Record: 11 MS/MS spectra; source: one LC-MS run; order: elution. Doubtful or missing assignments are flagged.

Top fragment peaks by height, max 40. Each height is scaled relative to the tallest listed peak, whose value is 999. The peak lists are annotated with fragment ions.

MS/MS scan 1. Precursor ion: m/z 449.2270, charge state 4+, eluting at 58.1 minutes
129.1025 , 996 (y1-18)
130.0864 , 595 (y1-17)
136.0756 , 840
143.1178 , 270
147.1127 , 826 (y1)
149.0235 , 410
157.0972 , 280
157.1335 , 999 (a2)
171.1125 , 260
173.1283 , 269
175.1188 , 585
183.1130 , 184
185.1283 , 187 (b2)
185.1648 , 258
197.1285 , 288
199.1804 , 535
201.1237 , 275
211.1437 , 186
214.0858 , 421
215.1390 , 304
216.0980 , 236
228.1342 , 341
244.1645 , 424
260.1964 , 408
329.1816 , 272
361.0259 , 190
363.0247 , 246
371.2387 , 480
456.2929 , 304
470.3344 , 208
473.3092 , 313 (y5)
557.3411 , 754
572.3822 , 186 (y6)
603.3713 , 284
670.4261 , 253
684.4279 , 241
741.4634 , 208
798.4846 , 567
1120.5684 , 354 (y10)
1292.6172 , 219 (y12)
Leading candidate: AIVAM[+15.9949]GDHNC[+57.0215]HVGLGVK
Confidence: 90%
Modified residues: oxidation on M5 and carbamidomethylation on C10 | Theoretical neutral mass: 1792.8713 Da | Protein's organism: Schistosoma mansoni
Likely co-fragmented peptide: VGALTALPR, charge 2, m/z 449.28; its peaks: 157.0972 b2 | 175.1188 y1 | 228.1342 b3 | 456.2929 y4 | 557.3411 y5 | 670.4261 y6 | 741.4634 y7 | 798.4846 y8

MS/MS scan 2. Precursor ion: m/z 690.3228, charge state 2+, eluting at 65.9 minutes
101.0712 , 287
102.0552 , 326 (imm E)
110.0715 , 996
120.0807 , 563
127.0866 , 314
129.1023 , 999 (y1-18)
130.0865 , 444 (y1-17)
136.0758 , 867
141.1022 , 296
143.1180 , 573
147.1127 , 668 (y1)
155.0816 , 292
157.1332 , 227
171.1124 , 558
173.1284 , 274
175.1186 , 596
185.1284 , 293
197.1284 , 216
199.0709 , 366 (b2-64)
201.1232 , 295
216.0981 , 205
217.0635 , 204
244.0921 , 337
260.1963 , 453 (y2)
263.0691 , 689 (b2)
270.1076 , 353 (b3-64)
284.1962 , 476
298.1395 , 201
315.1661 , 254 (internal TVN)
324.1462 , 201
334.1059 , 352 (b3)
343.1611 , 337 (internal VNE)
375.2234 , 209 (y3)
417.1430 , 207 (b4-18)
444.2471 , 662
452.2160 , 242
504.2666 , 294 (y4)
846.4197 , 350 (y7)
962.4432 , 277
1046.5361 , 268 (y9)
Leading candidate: M[+15.9949]DATVNEVEDLK
Confidence: 99%
Modified residues: oxidation on M1 | Theoretical neutral mass: 1378.6286 Da

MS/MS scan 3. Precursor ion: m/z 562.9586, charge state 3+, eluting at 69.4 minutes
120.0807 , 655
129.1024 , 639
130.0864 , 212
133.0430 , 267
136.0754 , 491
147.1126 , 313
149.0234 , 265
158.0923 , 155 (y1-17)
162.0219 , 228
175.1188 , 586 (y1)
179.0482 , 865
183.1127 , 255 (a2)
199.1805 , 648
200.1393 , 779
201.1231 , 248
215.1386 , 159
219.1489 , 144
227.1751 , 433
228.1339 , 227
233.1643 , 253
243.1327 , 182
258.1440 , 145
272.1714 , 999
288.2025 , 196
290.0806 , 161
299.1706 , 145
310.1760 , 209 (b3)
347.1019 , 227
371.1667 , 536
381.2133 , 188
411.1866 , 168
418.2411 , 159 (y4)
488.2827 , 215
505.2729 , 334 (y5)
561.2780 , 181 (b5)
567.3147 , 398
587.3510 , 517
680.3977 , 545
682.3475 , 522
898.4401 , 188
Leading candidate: [-17.0265]-QVVHNLIEEHSAATR
Confidence: 90%
Modified residues: cyclisation to pyroglutamate on the N-terminus | Theoretical neutral mass: 1685.8485 Da | Protein's organism: Schistosoma mansoni

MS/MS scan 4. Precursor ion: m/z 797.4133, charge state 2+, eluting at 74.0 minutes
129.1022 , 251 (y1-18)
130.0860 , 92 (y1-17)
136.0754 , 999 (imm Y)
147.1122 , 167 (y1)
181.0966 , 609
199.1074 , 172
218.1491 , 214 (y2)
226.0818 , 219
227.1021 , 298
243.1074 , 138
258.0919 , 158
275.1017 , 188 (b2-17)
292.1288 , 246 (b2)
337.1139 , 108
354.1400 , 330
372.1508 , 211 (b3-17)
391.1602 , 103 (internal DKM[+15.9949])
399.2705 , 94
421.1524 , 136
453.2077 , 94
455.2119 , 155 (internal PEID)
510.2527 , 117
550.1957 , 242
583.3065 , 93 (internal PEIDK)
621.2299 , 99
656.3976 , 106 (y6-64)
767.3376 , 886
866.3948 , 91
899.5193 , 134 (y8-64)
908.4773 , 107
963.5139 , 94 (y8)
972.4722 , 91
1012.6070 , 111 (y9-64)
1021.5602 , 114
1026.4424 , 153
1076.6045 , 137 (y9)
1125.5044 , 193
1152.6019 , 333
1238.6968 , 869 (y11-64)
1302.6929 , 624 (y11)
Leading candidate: YQPEIDKM[+15.9949]IELAK
Confidence: 90%
Modified residues: oxidation on M8 | Theoretical neutral mass: 1592.8120 Da | Protein's organism: Schistosoma mansoni

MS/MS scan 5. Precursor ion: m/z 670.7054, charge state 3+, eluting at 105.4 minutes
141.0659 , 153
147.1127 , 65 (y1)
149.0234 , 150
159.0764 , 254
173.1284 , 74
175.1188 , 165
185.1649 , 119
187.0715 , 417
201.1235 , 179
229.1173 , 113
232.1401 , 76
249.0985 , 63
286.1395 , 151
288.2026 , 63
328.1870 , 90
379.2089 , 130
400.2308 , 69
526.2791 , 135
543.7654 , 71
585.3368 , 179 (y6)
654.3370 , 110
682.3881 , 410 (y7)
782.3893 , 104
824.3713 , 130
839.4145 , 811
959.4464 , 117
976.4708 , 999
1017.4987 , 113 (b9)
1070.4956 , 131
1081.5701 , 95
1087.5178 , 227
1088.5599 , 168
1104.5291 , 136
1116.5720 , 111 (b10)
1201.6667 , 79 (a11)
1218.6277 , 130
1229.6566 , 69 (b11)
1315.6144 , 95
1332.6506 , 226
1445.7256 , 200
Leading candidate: VYELRPDGSVIVPPGGNLK
Confidence: 90%
Modified residues: none | Theoretical neutral mass: 2009.0946 Da

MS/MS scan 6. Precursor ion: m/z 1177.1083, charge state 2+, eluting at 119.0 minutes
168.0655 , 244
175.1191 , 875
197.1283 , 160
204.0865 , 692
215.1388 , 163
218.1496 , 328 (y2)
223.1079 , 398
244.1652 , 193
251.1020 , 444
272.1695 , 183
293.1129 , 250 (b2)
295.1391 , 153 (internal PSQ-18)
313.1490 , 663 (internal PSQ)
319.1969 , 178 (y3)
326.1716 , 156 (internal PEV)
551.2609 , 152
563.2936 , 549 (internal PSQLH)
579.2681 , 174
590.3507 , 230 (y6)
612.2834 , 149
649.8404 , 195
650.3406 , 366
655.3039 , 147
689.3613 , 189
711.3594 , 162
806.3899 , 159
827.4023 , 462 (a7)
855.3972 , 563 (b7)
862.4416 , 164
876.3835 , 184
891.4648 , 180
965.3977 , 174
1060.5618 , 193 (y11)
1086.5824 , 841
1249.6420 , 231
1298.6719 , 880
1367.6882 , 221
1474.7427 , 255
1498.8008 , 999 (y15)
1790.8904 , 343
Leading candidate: YEPSQLHPEVIGLNADGTLTAK
Confidence: 90%
Modified residues: none | Theoretical neutral mass: 2352.1961 Da

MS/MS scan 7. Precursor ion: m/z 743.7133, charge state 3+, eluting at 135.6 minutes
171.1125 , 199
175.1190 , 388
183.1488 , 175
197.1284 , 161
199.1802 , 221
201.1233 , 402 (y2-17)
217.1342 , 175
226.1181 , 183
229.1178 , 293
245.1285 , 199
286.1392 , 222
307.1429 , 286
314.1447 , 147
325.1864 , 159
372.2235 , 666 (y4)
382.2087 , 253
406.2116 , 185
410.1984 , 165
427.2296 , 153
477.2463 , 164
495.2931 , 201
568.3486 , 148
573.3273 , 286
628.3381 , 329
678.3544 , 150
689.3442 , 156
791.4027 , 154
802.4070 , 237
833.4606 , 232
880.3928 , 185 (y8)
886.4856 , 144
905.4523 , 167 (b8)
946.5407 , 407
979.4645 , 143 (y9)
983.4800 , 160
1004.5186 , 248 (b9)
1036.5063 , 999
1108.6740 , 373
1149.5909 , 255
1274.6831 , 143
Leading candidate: KSPQFPYGVFVVC[+57.0215]NYAPGAK
Confidence: 90%
Modified residues: carbamidomethylation on C13 | Theoretical neutral mass: 2228.1088 Da | Protein's organism: Schistosoma mansoni

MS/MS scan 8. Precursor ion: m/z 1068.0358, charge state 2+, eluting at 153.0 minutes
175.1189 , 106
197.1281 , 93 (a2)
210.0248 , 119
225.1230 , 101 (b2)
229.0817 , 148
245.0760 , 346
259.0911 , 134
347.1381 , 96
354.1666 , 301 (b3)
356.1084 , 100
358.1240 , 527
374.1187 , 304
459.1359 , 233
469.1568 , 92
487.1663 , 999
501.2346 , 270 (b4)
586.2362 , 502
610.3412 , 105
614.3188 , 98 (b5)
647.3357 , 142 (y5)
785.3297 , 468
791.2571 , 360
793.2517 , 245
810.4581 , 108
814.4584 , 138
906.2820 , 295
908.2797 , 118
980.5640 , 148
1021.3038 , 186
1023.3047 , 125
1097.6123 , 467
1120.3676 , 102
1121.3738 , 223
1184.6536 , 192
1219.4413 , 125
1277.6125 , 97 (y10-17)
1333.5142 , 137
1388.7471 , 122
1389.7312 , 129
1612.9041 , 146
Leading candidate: [-17.0265]-QIEFIQVQENYIKDEQK
Confidence: 90%
Modified residues: cyclisation to pyroglutamate on the N-terminus | Theoretical neutral mass: 2134.0582 Da

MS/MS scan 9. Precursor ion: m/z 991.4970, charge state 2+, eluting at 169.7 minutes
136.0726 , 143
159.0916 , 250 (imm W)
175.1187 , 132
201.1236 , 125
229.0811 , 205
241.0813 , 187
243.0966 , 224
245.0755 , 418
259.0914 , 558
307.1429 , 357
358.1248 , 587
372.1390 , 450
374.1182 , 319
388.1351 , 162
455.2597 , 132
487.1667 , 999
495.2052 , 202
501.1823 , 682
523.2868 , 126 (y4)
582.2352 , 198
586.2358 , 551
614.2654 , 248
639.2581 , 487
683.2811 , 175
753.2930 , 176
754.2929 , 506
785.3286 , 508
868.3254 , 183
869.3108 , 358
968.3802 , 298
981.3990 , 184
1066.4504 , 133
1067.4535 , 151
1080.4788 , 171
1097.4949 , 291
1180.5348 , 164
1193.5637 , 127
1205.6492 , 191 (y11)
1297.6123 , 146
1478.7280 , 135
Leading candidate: WQSLFDPTNSGIITFQK
Confidence: 60%
Other possibilities: YSISQNISEKDIDEIAR with an M+1 precursor (5%)
Likely co-fragmented peptide: MGDEDVAALVIDNGSGMC[+57.0215]K, charge 2, m/z 991.44; its peaks: 307.1429 y2 | 495.2052 y4 | 582.2352 y5 | 639.2581 y6 | 868.3254 y8 | 1080.4788 y10 | 1193.5637 y11

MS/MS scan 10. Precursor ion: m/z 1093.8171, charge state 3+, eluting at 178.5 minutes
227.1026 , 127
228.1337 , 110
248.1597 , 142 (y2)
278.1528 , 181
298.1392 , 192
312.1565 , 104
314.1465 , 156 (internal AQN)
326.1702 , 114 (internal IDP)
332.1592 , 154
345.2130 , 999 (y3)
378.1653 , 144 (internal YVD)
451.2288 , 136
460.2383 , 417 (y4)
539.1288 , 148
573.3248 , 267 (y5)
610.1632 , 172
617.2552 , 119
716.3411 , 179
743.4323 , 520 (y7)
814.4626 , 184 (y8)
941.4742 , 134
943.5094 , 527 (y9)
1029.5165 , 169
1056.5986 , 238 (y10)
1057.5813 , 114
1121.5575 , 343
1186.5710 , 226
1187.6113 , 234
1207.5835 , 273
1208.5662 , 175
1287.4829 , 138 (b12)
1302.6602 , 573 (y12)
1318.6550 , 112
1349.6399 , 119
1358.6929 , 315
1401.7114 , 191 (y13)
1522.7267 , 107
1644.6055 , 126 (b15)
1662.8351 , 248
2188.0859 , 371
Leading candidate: VMGM[+15.9949]GQNM[+15.9949]GYDAQNDAYVDMIEAGIIDPTK
Confidence: 35%
Other possibilities: VM[+15.9949]GMGQNM[+15.9949]GYDAQNDAYVDMIEAGIIDPTK (30%); VM[+15.9949]GM[+15.9949]GQNMGYDAQNDAYVDMIEAGIIDPTK (25%)

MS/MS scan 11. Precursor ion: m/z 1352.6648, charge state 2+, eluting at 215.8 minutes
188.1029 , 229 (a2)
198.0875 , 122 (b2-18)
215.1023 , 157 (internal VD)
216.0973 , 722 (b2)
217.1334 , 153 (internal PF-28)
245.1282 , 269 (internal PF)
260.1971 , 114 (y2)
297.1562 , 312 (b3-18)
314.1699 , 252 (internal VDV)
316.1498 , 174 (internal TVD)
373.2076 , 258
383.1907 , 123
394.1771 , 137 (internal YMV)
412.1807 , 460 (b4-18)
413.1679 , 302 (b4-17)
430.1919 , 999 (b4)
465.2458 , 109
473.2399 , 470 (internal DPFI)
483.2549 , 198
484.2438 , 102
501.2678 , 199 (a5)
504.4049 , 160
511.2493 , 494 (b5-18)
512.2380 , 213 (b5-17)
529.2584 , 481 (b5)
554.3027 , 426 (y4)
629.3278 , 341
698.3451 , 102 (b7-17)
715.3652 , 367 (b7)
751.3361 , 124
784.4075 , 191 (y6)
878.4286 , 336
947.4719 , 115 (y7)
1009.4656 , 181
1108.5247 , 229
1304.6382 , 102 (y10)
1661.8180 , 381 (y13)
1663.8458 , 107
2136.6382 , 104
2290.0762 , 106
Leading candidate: NTVDVVSVNDPFIDLEYMVYMIK
Confidence: 90%
Modified residues: none | Theoretical neutral mass: 2703.3176 Da

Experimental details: The sample comes from Schistosoma mansoni. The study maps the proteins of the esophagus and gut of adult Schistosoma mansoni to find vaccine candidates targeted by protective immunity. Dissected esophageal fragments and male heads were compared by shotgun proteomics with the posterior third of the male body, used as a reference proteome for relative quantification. Recorded for this sample: material: male head; time: adult, 45 days after mouse infection; sex: male. Proteolytic enzyme: trypsin.